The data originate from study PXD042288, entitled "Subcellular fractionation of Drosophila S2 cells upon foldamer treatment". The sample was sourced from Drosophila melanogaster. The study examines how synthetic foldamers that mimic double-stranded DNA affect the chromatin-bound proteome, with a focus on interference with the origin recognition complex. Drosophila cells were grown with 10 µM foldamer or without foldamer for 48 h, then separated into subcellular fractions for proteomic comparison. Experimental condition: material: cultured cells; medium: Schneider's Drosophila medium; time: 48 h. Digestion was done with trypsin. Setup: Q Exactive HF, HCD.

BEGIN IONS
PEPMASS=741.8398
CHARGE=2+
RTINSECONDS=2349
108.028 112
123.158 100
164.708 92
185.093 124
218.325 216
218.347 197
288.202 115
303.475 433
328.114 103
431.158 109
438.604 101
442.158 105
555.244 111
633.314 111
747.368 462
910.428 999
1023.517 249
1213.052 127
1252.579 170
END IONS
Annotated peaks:
288.202,y2 +LR
633.314,y5 +SEE
747.368,y6 +N
910.428,y7 +Y
1023.517,y8 +L
1252.579,y10 +DN
328.114,b3-H2O
442.158,b4-H2O
555.244,b5-H2O
Assignment: ETDNLYNSEELR (99%)
PTMs: none; Chemical formula: C61H95N17O26; Calculated monoisotopic mass: 1481.6634 Da; Precursor mass error: +1.1 ppm; Explained intensity: 60%; Backbone bonds with an ion: 6 of 11; Protein's organism: Drosophila melanogaster; Neutral mass: 1481.665 Da; Order not fixed by the main ion series: E1-T2, D3-N4, S8-E10, L11-R12